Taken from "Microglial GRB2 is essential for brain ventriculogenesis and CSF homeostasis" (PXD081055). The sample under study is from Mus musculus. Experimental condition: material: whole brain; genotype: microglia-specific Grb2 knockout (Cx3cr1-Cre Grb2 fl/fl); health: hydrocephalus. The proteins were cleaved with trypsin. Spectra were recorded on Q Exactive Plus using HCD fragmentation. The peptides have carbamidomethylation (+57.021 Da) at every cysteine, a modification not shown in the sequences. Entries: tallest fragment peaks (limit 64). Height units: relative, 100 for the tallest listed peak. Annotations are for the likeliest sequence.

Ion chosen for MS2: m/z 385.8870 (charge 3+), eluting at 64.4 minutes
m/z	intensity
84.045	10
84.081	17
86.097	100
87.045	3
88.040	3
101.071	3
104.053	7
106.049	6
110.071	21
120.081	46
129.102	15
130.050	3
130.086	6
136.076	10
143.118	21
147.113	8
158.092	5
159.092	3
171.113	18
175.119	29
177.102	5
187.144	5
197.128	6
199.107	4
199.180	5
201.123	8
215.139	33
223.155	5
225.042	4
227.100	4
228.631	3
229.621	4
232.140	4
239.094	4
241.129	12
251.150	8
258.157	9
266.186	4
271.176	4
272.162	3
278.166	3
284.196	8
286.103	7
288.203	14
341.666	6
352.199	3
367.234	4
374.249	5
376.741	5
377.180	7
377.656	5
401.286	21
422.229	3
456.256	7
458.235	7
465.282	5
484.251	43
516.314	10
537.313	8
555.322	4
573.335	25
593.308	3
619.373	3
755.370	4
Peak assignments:
175.119	y_1 +R
288.203	y_2 +L
401.286	y_3 +L
516.314	y_4 +D
573.335	y_5 +G
258.157	b_2 +TR
484.251	b_4 +PE
755.370	b_7 +VGD
158.092	y_1-NH3
271.176	y_2-NH3
555.322	y_5-H2O
278.166	y_5-H2O++
241.129	b_2-NH3
456.256	a_4
199.107	int. PE-CO
227.100	int. PE
84.045	imm E-H2O
86.097	imm L/I
88.040	imm D
Proposed peptides: {"TRPEVGDLLR": "99%"}
Elemental formula: C49H86N16O16; Bond coverage: 7 of 9; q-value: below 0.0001; Protein: Chaperone Ric-8A (Ric8a, Q3TIR3); Taxon: Mus musculus; Order not shown by the fragments: T1-R2, P3-E4